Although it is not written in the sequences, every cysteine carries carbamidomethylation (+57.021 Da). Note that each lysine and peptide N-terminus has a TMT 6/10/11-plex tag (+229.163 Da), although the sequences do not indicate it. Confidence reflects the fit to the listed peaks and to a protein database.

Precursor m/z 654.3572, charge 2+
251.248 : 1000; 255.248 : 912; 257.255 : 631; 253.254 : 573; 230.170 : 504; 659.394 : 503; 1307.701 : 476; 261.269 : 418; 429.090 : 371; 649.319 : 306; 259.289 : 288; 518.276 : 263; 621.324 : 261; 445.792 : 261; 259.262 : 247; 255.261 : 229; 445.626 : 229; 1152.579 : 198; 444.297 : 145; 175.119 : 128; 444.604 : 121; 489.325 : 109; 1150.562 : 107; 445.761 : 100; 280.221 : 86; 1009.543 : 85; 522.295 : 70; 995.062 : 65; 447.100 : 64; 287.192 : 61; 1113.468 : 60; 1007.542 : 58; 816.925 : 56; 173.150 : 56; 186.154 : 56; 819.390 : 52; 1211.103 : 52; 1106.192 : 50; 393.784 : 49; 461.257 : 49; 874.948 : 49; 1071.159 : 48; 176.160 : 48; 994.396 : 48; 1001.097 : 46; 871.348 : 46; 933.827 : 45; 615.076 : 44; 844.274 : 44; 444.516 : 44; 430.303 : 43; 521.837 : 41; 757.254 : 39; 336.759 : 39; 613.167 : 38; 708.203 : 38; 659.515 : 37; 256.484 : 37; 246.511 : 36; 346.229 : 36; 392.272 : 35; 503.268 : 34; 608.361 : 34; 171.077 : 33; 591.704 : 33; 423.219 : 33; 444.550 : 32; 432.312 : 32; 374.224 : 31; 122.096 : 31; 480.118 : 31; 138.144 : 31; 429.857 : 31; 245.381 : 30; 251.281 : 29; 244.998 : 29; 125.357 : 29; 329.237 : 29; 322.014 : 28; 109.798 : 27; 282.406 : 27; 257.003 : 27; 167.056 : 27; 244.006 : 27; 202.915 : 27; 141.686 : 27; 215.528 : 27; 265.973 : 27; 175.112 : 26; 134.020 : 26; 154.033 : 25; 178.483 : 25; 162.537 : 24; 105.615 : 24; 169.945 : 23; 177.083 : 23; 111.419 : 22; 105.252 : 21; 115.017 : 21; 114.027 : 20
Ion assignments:
489.325  y2 +P[Oxidation]K
659.394  y4 +P[Oxidation]G
287.192  b1 +G
374.224  b2 +S
461.257  b3 +S
518.276  b4 +G
649.319  b5 +M
819.390  b7 +P[Oxidation]G
346.229  a2
621.324  a5
1307.701  precursor
230.170  tag ion
Potential peptides:
#1 GSSGMP[Oxidation]GP[Oxidation]K	possible
Neutral mass: 1306.700 Da

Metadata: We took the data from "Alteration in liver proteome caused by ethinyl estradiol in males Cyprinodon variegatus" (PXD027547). The origin of the sample is Cyprinodon variegatus. Recorded for this sample: run type: fraction series; material: liver; sex: male; TMT mix: 5 ethinyl estradiol 100 ng/L pools and 5 solvent control (DMSO) pools; time: 7 days exposure. Digest: trypsin. Mass spectrometer: LTQ Orbitrap Elite.